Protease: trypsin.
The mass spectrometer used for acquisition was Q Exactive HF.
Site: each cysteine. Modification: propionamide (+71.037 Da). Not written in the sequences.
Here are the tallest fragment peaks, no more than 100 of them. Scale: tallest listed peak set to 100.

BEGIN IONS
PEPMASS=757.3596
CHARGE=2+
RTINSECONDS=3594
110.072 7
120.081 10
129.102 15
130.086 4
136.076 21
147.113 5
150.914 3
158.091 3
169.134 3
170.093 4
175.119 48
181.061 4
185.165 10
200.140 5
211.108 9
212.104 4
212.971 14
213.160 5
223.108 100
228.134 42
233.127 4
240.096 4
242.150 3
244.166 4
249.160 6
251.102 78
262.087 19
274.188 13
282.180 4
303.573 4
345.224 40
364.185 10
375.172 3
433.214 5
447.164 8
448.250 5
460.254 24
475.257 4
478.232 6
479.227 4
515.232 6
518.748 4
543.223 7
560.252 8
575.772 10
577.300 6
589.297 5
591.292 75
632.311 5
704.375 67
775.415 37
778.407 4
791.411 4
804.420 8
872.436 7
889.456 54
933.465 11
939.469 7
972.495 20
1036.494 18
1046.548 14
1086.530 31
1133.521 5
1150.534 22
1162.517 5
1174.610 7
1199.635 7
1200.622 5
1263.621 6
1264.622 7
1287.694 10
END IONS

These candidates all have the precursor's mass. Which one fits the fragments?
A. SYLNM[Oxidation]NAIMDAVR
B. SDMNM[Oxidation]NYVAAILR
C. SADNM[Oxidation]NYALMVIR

Answer: A
b and y ions matched: 17 for A, 1 for B and 1 for C.

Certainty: very strong
Explained peaks:
ion	m/z
y1	175.12
y2	274.19
y3	345.22
y4	460.25
y5	591.29
y6	704.38
y7	775.42
y8	889.46
y9	1036.49
y9++	518.75
y10	1150.53
y10++	575.77
y11	1263.62
y11++	632.31
b2	251.10
b3	364.19
b4	478.23
y1-NH3	158.09
y8-NH3	872.44
y9-CH4SO	972.50
y10-CH4SO	1086.53
y10-NH3	1133.52
a2	223.11
int(LN-CO)	200.14
int(LN)	228.13
int(NM[Oxidation])	262.09
int(LNM[Oxidation])	375.17
int(NM[Oxidation]NA)	447.16
immonium Y	136.08
y11 M+1	1264.62